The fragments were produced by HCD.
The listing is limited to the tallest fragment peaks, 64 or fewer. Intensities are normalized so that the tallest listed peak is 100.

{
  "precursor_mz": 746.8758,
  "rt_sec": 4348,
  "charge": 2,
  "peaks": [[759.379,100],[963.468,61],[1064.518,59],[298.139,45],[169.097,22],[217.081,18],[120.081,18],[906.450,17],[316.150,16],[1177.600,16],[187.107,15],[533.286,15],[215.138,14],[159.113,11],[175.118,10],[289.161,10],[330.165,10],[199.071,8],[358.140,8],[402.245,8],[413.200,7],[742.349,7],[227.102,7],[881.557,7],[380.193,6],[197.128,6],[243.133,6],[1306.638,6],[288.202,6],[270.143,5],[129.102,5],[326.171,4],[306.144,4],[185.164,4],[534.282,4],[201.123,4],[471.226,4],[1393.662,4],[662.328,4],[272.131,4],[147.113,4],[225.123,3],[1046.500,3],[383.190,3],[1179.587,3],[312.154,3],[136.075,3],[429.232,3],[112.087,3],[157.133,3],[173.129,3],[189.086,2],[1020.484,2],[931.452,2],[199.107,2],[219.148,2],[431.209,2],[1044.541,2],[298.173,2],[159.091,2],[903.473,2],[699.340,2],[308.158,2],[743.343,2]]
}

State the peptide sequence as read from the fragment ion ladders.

The precursor has m/z 746.8758 and charge 2+, which gives a neutral mass of 1491.737 Da.

y ladder (C-terminus first), start = water + proton (19.018):
y1 175.118: +156.100 = R
y 289.161: +114.043 = possibly N, or G + G
y 402.245: +113.084 = L/I
y 533.286: +131.041 = M
y 662.328: +129.042 = E
y 759.379: +97.051 = P
y 906.450: +147.071 = F
y 963.468: +57.018 = G
y 1064.518: +101.050 = T
y 1177.600: +113.082 = L/I
y 1306.638: +129.038 = E
y 1393.662: +87.024 = S
Gap between the last y ion and the whole peptide (MH+): 99.08 = V

b series | from N-terminus | start H+ (1.007):
b2 187.107: +186.100 = a gap that may be S + V (this step gives no order)
b3 316.150: +129.043 = E
b4 429.232: +113.082 = L/I

Together the steps give VSELTGFPEML[114.043]R, with each open stretch written as its mass. L is written for L/I.

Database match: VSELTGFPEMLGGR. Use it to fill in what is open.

The gap of 114.043 is GG, calculated 114.043.
The peptide's calculated mass is 1491.739 Da.

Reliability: 0.99
Ion assignments:
| m/z | ion |
|---|---|
| 175.118 | y1 +R |
| 289.161 | y3 +GG |
| 402.245 | y4 +L |
| 533.286 | y5 +M |
| 662.328 | y6 +E |
| 759.379 | y7 +P |
| 380.193 | y7^2 |
| 906.450 | y8 +F |
| 963.468 | y9 +G |
| 1064.518 | y10 +T |
| 1177.600 | y11 +L |
| 1306.638 | y12 +E |
| 1393.662 | y13 +S |
| 187.107 | b2 +VS |
| 316.150 | b3 +E |
| 429.232 | b4 +L |
| 272.131 | y3-NH3 |
| 742.349 | y7-NH3 |
| 1046.500 | y10-H2O |
| 169.097 | b2-H2O |
| 298.139 | b3-H2O |
| 159.113 | a2 |
| 189.086 | internal-SE-CO |
| 197.128 | internal-LT-H2O |
| 199.071 | internal-SE-H2O |
| 199.107 | internal-PE-CO |
| 215.138 | internal-LT |
| 217.081 | internal-SE |
| 225.123 | internal-EL-H2O |
| 227.102 | internal-PE |
| 243.133 | internal-EL |
| 306.144 | internal-TGF |
| 312.154 | internal-SEL-H2O |
| 330.165 | internal-SEL |
| 358.140 | internal-PEM |
| 431.209 | internal-SELT |
| 471.226 | internal-PEML |
| 112.087 | imm. R-NH3 |
| 120.081 | imm. F |